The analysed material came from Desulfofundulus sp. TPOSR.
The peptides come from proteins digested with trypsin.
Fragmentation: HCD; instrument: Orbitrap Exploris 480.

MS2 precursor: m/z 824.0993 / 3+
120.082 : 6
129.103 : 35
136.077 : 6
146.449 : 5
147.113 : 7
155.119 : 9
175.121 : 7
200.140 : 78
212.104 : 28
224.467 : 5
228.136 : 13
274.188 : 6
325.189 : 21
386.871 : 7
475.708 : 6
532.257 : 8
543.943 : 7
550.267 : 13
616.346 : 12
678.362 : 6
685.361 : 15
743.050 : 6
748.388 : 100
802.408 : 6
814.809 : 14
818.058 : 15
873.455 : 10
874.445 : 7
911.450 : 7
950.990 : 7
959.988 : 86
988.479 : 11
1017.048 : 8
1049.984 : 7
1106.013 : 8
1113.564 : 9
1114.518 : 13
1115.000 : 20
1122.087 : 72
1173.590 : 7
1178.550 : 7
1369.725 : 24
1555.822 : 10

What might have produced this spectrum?
NIPNIPHESVPVGKDAADNVEVR
Assignment confidence: 0.99

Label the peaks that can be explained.
- y1+, 175.121
- a2+, 200.140
- internal PN, 212.104
- b2+, 228.136
- y2+, 274.188
- b3+, 325.189
- y10-NH3++, 550.267
- y5+, 616.346
- y13++, 685.361
- y21+++, 748.388
- y7+, 802.408
- y8+, 873.455
- y17++, 911.450
- y18-H2O++, 950.990
- y18++, 959.988
- y9+, 988.479
- y21-NH3++, 1113.564
- y21++, 1122.087
- y11+, 1173.590
- y13+, 1369.725
- y15+, 1555.822